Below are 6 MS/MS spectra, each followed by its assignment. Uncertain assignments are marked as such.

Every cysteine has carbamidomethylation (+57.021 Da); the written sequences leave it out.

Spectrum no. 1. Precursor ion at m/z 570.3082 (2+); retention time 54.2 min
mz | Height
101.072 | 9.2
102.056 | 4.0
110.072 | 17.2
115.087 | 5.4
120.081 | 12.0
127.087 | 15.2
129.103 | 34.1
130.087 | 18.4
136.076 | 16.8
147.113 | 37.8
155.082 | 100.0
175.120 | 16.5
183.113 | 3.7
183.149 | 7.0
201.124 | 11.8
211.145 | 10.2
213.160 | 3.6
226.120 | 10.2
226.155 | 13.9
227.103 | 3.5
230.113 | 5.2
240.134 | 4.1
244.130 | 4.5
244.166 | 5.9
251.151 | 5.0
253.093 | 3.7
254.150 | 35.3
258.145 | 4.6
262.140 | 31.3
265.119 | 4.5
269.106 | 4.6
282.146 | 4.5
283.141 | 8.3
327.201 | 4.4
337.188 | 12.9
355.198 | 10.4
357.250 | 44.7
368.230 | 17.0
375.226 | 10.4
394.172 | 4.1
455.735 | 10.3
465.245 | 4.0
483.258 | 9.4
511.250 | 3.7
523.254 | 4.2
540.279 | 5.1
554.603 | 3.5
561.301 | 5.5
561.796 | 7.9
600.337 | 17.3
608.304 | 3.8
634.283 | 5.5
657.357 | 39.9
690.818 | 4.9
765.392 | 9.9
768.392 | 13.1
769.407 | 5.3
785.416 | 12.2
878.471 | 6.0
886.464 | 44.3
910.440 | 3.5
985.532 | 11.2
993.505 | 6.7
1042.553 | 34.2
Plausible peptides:
1. PGVTQGPQIDK | near certain, 99%
Organism: Homo sapiens
Matched peaks:
147.113: y1
262.140: y2
375.226: y3
600.337: y5
657.357: y6
785.416: y7
886.464: y8
985.532: y9
1042.553: y10
155.082: b2
254.150: b3
355.198: b4
483.258: b5
540.279: b6
765.392: b8
878.471: b9
993.505: b10
129.103: y1-H2O
130.087: y1-NH3
244.130: y2-H2O
768.392: y7-NH3
337.188: b4-H2O
465.245: b5-H2O
523.254: b6-NH3
127.087: a2
226.155: a3
327.201: a4
561.301: p-H2O++
561.796: p-NH3++
183.113: internal VT-H2O
201.124: internal VT
226.120: internal PQ
230.113: internal TQ
240.134: internal GVT-H2O
258.145: internal GVT
283.141: internal QGP
101.072: imm Q

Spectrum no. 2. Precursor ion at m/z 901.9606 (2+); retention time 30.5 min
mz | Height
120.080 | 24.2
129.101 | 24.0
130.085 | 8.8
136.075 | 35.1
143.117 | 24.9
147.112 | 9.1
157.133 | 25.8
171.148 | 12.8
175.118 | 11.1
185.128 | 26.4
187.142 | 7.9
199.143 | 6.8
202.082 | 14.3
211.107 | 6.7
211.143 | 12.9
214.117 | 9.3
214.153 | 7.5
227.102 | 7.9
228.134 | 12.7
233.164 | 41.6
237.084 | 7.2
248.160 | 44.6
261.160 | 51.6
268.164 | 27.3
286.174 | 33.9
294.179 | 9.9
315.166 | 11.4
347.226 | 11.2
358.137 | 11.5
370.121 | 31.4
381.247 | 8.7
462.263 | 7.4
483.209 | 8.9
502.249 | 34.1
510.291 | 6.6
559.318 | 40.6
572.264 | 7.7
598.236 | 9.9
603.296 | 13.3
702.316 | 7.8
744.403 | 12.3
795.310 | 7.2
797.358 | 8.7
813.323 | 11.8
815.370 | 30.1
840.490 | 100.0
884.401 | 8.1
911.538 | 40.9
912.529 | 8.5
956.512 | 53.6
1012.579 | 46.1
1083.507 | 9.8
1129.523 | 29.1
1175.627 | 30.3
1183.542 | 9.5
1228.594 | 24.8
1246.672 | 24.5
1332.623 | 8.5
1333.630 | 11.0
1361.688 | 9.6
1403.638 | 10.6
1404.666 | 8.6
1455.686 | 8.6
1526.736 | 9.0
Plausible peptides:
1. VVQN[Deamidated]DAYTAPALPSSIR | toss-up, 50%
2. VVQ[Deamidated]NDAYTAPALPSSIR | long shot, 35%
3. VVQNDAYTAPALPSSIR with an M+1 precursor | long shot, 5%
Organism: Homo sapiens
Matched peaks, taking the likeliest candidate:
175.118: y1
462.263: y4
559.318: y5
840.490: y8
911.538: y9
1012.579: y10
1175.627: y11
1246.672: y12
1361.688: y13
199.143: b2
171.148: a2
136.075: imm Y

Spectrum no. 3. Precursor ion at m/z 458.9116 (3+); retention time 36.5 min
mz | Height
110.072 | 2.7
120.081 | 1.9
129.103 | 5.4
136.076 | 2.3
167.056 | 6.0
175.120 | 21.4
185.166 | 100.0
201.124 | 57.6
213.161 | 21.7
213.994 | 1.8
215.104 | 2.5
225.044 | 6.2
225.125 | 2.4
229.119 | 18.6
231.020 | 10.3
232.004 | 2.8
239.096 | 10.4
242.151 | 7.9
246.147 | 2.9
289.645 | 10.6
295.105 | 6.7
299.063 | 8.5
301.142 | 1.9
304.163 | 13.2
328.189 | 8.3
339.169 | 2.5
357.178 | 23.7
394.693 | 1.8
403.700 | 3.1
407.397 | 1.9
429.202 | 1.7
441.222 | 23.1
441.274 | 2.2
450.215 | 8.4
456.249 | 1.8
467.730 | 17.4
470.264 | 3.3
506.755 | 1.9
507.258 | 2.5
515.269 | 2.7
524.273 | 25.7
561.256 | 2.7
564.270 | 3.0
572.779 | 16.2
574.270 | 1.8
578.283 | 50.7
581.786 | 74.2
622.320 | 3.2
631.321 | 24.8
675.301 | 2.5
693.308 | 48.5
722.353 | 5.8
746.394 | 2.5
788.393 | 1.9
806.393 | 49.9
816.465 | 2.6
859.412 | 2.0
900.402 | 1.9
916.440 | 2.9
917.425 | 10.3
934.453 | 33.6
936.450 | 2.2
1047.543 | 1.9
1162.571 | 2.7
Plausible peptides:
1. LVDIQLDHHER | near certain, 99%
Organism: Homo sapiens
Matched peaks:
175.120: y1
304.163: y2
441.222: y3
578.283: y4
289.645: y4++
693.308: y5
806.393: y6
403.700: y6++
934.453: y7
467.730: y7++
1047.543: y8
524.273: y8++
1162.571: y9
581.786: y9++
631.321: y10++
213.161: b2
328.189: b3
441.274: b4
561.256: y4-NH3
675.301: y5-H2O
394.693: y6-H2O++
916.440: y7-H2O
917.425: y7-NH3
515.269: y8-H2O++
572.779: y9-H2O++
622.320: y10-H2O++
185.166: a2
201.124: internal DI-CO
215.104: internal VD
229.119: internal DI
242.151: internal IQ
357.178: internal DIQ
456.249: internal VDIQ
470.264: internal DIQL
110.072: imm H

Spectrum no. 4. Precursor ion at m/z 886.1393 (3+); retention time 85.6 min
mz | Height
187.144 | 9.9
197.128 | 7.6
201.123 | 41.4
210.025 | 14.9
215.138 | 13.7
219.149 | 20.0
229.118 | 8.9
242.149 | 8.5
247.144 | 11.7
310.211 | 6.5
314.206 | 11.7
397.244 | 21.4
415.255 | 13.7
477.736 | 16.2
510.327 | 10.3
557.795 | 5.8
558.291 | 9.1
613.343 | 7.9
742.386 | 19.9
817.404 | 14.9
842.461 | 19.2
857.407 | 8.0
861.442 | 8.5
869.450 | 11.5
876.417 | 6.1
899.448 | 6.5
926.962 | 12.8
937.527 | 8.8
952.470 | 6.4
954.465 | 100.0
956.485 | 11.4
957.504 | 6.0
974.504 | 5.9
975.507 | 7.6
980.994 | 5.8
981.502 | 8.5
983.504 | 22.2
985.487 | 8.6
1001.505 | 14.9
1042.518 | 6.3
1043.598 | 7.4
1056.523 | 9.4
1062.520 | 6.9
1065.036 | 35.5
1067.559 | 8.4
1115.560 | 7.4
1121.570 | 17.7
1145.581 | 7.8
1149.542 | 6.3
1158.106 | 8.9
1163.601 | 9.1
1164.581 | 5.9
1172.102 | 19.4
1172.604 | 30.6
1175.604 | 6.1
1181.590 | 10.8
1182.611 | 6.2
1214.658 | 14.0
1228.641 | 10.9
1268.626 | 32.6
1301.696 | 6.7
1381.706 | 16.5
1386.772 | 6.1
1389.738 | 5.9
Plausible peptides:
1. SLLTLYLDNNKISNIPDEYFKR | near certain, 99%
Organism: Homo sapiens
Matched peaks:
613.343: y4
742.386: y5
857.407: y6
954.465: y7
477.736: y7++
1067.559: y8
1181.590: y9
1268.626: y10
1381.706: y11
869.450: y14++
926.962: y15++
983.504: y16++
1065.036: y17++
1121.570: y18++
1172.102: y19++
1228.641: y20++
201.123: b2
314.206: b3
415.255: b4
974.504: y16-H2O++
1056.523: y17-NH3++
397.244: b4-H2O
510.327: b5-H2O
187.144: internal LT-CO
197.128: internal LT-H2O
215.138: internal LT
229.118: internal LD
1172.604: y19++ isotope

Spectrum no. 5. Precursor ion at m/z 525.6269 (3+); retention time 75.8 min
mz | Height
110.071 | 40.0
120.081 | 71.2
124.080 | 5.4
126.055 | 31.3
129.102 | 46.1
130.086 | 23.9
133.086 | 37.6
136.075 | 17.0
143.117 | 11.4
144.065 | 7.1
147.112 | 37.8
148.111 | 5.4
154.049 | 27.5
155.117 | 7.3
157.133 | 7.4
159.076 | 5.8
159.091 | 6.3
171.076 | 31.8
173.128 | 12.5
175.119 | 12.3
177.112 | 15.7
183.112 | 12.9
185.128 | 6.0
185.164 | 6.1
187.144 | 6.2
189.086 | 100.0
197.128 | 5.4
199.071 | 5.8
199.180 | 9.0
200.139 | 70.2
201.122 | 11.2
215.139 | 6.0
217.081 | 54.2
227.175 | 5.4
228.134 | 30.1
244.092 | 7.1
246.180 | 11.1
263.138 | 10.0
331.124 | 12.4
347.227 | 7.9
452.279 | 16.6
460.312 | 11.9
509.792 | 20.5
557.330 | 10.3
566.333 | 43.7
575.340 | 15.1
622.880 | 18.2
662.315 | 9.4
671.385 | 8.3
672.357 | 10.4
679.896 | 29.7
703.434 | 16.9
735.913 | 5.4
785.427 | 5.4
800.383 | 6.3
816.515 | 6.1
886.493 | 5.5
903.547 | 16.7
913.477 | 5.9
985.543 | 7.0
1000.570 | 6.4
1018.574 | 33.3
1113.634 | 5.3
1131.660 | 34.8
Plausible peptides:
1. SENILN[Deamidated]SLKDITVK | near certain, 99%
Organism: Homo sapiens
Matched peaks:
147.112: y1
246.180: y2
347.227: y3
460.312: y4
575.340: y5
703.434: y6
816.515: y7
903.547: y8
452.279: y8++
1018.574: y9
509.792: y9++
1131.660: y10
566.333: y10++
622.880: y11++
679.896: y12++
217.081: b2
331.124: b3
129.102: y1-H2O
130.086: y1-NH3
557.330: y5-H2O
1000.570: y9-H2O
671.385: y12-NH3++
199.071: b2-H2O
189.086: a2
173.128: internal SL-CO
183.112: internal SL-H2O
187.144: internal IT-CO
197.128: internal IT-H2O
199.180: internal IL-CO
200.139: internal NI-CO
201.122: internal SL
215.139: internal IT
227.175: internal IL
228.134: internal NI
244.092: internal EN

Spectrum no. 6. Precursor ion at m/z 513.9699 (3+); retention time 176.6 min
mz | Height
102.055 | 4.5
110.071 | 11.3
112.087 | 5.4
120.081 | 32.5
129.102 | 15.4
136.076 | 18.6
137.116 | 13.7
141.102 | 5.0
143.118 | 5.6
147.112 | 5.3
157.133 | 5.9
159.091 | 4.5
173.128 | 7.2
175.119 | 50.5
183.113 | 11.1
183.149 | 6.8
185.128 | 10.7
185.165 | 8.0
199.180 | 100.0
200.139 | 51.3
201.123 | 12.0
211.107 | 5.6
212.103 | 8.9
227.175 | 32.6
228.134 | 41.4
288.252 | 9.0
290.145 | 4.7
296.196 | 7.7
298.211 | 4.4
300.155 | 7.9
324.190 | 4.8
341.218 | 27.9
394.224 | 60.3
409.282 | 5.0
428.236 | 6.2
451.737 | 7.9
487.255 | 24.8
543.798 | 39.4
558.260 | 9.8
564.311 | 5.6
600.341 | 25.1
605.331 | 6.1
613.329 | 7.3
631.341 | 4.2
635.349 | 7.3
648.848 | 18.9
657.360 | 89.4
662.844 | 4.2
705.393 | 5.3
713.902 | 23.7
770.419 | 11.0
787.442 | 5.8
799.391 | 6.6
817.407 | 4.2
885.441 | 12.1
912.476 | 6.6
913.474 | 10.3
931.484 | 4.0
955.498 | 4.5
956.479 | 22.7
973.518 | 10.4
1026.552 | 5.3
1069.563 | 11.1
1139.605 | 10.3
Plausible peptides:
1. LLNLLADLVERDR | near certain, 99%
Matched peaks:
175.119: y1
290.145: y2
787.442: y6
394.224: y6++
451.737: y7++
487.255: y8++
543.798: y9++
600.341: y10++
657.360: y11++
713.902: y12++
227.175: b2
341.218: b3
428.236: y3-H2O
558.260: y4-NH3
770.419: y6-NH3
885.441: y7-NH3
955.498: y8-H2O
956.479: y8-NH3
1069.563: y9-NH3
648.848: y11-NH3++
705.393: y12-NH3++
324.190: b3-NH3
199.180: a2
157.133: internal LA-CO
185.128: internal LA
200.139: internal LN-CO
228.134: internal LN
298.211: internal LLA
300.155: internal LAD
102.055: imm E
112.087: imm R-NH3

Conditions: The sample comes from Homo sapiens. Fragmentation was done with HCD.